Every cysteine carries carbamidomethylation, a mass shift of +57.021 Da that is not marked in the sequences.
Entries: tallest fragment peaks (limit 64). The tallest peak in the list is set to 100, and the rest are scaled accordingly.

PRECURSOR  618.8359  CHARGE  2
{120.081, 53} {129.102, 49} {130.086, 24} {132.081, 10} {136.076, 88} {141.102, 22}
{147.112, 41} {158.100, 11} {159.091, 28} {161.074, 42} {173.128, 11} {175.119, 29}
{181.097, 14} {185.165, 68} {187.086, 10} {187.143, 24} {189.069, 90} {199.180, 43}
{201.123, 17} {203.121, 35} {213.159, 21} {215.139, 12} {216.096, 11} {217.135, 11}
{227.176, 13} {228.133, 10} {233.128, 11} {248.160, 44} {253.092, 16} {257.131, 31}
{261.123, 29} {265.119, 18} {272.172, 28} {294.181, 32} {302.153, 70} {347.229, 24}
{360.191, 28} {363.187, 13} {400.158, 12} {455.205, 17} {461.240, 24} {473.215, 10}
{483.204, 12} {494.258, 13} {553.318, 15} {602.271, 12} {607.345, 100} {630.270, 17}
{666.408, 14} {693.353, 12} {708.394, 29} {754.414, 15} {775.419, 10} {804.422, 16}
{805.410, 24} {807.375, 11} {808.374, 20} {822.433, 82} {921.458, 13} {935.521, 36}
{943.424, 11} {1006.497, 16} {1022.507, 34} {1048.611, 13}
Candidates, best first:
#1 GMLINTPYVTK (99%)
Modifications: none
Elemental formula: C56H93N13O16S
Intensity explained: 56%
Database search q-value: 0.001
Observed mass: 1235.657 Da
Peptide ends: one end was not made by the enzyme
What each peak is: 607.345 is y5 | 189.069 is b2 | 136.076 is Imm-Y | 822.433 is y7 | 302.153 is b3 | 129.102 is y1-H2O | 248.160 is y2 | 199.180 is internal LI-CO | 161.074 is a2 | 147.112 is y1 | 935.521 is y8 | 708.394 is y6 | 261.123 is internal PY | 360.191 is internal PYV | 461.240 is internal TPYV | 347.229 is y3 | 805.410 is y7-NH3 | 130.086 is y1-NH3 | 201.123 is internal VT | 804.422 is y7-H2O | 1048.611 is y9 | 227.176 is internal LI | 233.128 is internal PY-CO | 216.096 is internal NT | 173.128 is internal VT-CO | 228.133 is internal IN

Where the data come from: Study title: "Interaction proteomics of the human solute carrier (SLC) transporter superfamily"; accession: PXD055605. The sample derives from Homo sapiens. Experimental condition: strain: HEK 293 Jump In T-REx; material: cells; genotype: overexpression of strep-HA-tagged SLC15A3; treatment: doxycycline induction; dose: 1 µg/mL doxycycline; time: 24 h induction; medium: high-glucose DMEM with 10% FBS; extract: StrepTactin affinity purification. The proteins underwent trypsin digestion. MS instrument: Q Exactive | fragmentation: HCD.